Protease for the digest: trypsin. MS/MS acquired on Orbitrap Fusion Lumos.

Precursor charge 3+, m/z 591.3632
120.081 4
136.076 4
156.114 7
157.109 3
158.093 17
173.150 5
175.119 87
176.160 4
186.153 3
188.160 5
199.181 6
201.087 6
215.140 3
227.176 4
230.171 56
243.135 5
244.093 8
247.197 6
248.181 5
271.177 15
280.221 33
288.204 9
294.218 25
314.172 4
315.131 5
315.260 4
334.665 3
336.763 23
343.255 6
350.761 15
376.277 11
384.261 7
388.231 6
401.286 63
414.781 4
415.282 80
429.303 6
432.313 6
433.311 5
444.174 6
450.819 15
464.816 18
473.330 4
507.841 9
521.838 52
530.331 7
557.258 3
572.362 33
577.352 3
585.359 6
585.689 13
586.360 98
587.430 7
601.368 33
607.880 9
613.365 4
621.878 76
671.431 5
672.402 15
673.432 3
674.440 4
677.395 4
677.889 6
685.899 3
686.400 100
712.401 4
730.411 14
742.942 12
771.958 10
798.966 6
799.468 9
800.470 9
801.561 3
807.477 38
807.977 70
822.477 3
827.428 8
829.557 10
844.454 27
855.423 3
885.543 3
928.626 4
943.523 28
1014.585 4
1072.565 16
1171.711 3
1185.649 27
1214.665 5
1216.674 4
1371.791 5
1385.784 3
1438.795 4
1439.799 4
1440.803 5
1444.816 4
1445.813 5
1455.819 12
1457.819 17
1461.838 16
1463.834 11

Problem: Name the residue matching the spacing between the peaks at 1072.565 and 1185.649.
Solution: Observed 113.084, residue mass 113.084, matched to leucine or isoleucine (L/I).

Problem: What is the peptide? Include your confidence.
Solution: {"[TMT6plex]-K[TMT6plex]LEVNEAELLR": "confident, 99%"}

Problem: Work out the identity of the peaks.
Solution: 157.109 y1-H2O; 158.093 y1-NH3; 175.119 y1; 199.181 internal LL-CO; 201.087 internal EA; 215.140 internal LE-CO; 227.176 internal LL; 230.171 intact tag; 243.135 internal LE; 244.093 internal NE; 271.177 y2-NH3; 288.204 y2; 294.218 b1^2; 314.172 internal AEL; 315.131 internal NEA; 350.761 b2^2; 384.261 y3-NH3; 401.286 y3; 415.282 b3^2; 444.174 internal NEAE; 464.816 b4^2; 521.838 b5^2; 530.331 y4; 577.352 b6-H2O^2; 585.359 prec-H2O^3; 585.689 prec-NH3^3; 586.360 b6^2; 587.430 b1; 601.368 y5; 613.365 b7-NH3^2; 621.878 b7^2; 677.395 b8-H2O^2; 677.889 b8-NH3^2; 686.400 b8^2; 712.401 y6-H2O; 730.411 y6; 742.942 b9^2; 801.561 a3; 827.428 y7-NH3; 829.557 b3; 844.454 y7; 928.626 b4; 943.523 y8; 1072.565 y9; 1171.711 b6; 1185.649 y10; 1371.791 b8

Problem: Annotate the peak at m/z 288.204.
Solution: That's y2 at m/z 288.204, in other words the last 2 residues (LR), charge 1+.

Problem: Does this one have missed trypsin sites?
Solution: 1 in total, after K1.

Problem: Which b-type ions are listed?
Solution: b1, b2, b3, b4, b5, b6, b7, b8 and b9.

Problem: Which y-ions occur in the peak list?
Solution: y1, y2, y3, y4, y5, y6, y7, y8, y9 and y10.